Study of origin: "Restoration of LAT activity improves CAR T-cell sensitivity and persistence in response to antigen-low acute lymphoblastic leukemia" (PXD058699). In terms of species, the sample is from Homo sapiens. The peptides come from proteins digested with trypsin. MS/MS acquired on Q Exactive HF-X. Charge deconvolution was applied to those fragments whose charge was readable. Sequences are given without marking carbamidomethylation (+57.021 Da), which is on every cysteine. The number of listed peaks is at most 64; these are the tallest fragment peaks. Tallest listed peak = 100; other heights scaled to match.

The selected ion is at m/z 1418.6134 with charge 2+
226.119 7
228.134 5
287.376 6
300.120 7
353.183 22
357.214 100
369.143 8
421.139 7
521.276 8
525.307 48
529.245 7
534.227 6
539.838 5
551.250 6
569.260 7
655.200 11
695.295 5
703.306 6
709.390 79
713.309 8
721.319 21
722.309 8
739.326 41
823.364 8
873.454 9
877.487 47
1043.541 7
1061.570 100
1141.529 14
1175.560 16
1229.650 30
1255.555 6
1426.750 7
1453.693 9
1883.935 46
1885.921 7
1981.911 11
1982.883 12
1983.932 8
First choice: STS(ph)PSDSLPCSLAGS(ph)PAPSPAPSPAPAGL
Chance of being right: 0.50
Alternative assignments: STSPS(ph)DSLPCSLAGS(ph)PAPSPAPSPAPAGL (0.10); S(ph)TSPSDSLPCSLAGS(ph)PAPSPAPSPAPAGL (0.05); ST(ph)SPSDSLPCSLAGS(ph)PAPSPAPSPAPAGL (0.05)
Same sequence; the site is what is uncertain.
Precursor neutral mass: 2835.212 Da
Fragment assignments, taking the likeliest candidate: int. PAG = 226.119, int. PSD = 300.120, int. PAPS = 353.183, y4 = 357.214, int. PAPSPA = 521.276, y6 = 525.307, int. PCSLA = 529.245, b6 = 655.200, y8 = 709.390, y10 = 877.487, y12-H2O = 1043.541, y12 = 1061.570, y14 = 1229.650, y17-H3PO4 = 1426.750, y16 = 1453.693, y21-H3PO4 = 1883.935, y21 = 1981.911